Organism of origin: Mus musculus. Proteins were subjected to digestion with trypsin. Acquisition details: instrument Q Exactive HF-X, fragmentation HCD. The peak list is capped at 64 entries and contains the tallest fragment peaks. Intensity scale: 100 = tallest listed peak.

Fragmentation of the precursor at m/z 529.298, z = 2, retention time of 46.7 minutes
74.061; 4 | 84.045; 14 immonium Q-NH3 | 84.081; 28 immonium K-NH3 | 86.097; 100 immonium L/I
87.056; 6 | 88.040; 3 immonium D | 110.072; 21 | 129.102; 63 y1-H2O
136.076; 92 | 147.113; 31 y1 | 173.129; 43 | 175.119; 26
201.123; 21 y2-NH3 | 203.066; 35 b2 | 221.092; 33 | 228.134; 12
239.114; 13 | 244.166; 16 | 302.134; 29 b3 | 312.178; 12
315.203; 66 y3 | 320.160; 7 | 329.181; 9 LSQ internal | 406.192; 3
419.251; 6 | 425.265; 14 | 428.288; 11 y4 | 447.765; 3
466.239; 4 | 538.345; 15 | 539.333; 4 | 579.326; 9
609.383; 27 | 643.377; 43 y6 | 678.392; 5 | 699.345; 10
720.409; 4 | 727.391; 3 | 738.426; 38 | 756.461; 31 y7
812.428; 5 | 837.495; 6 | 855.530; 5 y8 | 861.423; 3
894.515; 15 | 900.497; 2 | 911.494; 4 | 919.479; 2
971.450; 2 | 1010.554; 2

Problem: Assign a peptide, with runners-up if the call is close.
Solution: SDVLSQLPAK
Estimated confidence: 0.95
Probably co-isolated: YGVEALLHR (2+, m/z 529.29): 175.119 y1 | 221.092 b2 | 312.178 y2 | 320.160 b3 | 425.265 y3 | 538.345 y4 | 609.383 y5 | 738.426 y6 | 837.495 y7 | 894.515 y8